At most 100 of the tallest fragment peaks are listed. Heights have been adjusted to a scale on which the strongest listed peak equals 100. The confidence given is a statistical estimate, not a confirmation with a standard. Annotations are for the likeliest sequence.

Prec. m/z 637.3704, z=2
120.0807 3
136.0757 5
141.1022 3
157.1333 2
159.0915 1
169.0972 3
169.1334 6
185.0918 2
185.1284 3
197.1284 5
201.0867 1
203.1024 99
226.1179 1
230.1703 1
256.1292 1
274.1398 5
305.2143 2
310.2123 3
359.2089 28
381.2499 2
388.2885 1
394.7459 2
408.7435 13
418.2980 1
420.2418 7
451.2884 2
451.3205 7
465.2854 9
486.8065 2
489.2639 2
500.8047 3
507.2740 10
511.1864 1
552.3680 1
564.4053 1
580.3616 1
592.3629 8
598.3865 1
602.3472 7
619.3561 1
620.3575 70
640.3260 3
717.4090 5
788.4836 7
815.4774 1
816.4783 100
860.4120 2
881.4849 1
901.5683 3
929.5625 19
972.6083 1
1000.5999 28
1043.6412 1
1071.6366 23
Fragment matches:
203.1024  y2
274.1398  y3
420.2418  b1
507.2740  b2
620.3575  b3
717.4090  b4
816.4783  b5
929.5625  b6
1000.5999  b7
1071.6366  b8
185.0918  y2-18
256.1292  y3-18
489.2639  b2-18
602.3472  b3-18
592.3629  a3
788.4836  a5
901.5683  a6
972.6083  a7
1043.6412  a8
141.1022  int(AP-28)
157.1333  int(IA-28)
169.0972  int(AP)
169.1334  int(PV-28)
185.1284  int(IA)
197.1284  int(PV)
310.2123  int(LPV)
381.2499  int(PVIA)
305.2143  intact tag
Top hit: (+304.21)-DSLPVIAAPS
Probability correct: 0.99
Other possibilities: -
Modified residues: a TMTpro tag on the N-terminus
Error: +1.0 ppm
Matched intensity: 82%
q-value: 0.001
From protein: Golgi resident protein GCP60 (Acbd3, Q8BMP6)
Residues: 361-370
Observed mass: 1272.726 Da
Order not fixed by the main ion series: P9-S10

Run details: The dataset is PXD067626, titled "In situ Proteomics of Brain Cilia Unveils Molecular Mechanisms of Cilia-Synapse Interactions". The analysed material came from Mus musculus. Experimental condition: extract: streptavidin-enriched biotinylated proteins; fraction: fraction 4. The protease used was trypsin. The peptide ions were fragmented by HCD.